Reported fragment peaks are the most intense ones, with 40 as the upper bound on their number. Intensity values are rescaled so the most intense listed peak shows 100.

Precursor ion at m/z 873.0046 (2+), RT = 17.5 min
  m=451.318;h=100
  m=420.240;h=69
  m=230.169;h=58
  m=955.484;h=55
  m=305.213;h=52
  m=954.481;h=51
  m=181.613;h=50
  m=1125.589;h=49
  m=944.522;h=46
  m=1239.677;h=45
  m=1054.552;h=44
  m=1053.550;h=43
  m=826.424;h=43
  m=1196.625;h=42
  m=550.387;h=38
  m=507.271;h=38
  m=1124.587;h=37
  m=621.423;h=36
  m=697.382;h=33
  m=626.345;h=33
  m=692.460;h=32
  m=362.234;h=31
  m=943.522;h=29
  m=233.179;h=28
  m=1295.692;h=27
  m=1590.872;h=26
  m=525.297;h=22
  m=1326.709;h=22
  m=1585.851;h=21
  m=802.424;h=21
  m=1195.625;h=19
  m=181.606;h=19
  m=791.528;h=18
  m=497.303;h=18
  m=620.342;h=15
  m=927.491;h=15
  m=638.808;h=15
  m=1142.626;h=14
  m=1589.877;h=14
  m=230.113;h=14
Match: (tmtpro)-GYTAEQVAAVK(tmtpro)
Estimated probability: 99%
Other contenders: none close
Precursor error: -4.0 ppm | Intensity explained: 55% | Cleavages seen: 10 of 10 | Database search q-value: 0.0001 | Observed mass: 1743.995 Da
Ions assigned:
  m=451.318;h=100 y1
  m=420.240;h=69 unassigned
  m=230.169;h=58 unassigned
  m=955.484;h=55 b6 M+1
  m=305.213;h=52 intact tag
  m=954.481;h=51 b6
  m=181.613;h=50 unassigned
  m=1125.589;h=49 b8 M+1
  m=944.522;h=46 unassigned
  m=1239.677;h=45 unassigned
  m=1054.552;h=44 b7 M+1
  m=1053.550;h=43 b7
  m=826.424;h=43 b5
  m=1196.625;h=42 unassigned
  m=550.387;h=38 y2
  m=507.271;h=38 unassigned
  m=1124.587;h=37 b8
  m=621.423;h=36 y3
  m=697.382;h=33 b4
  m=626.345;h=33 b3
  m=692.460;h=32 y4
  m=362.234;h=31 b1
  m=943.522;h=29 unassigned
  m=233.179;h=28 unassigned
  m=1295.692;h=27 unassigned
  m=1590.872;h=26 unassigned
  m=525.297;h=22 b2
  m=1326.709;h=22 unassigned
  m=1585.851;h=21 unassigned
  m=802.424;h=21 unassigned
  m=1195.625;h=19 b9
  m=181.606;h=19 unassigned
  m=791.528;h=18 y5
  m=497.303;h=18 a2
  m=620.342;h=15 unassigned
  m=927.491;h=15 unassigned
  m=638.808;h=15 unassigned
  m=1142.626;h=14 unassigned
  m=1589.877;h=14 unassigned
  m=230.113;h=14 unassigned

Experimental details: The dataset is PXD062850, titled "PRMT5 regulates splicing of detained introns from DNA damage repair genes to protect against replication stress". The sample originates from Homo sapiens. Sample details: material: Merkel cell carcinoma cells. Protease: trypsin. Which instrument and fragmentation? Orbitrap Eclipse and HCD.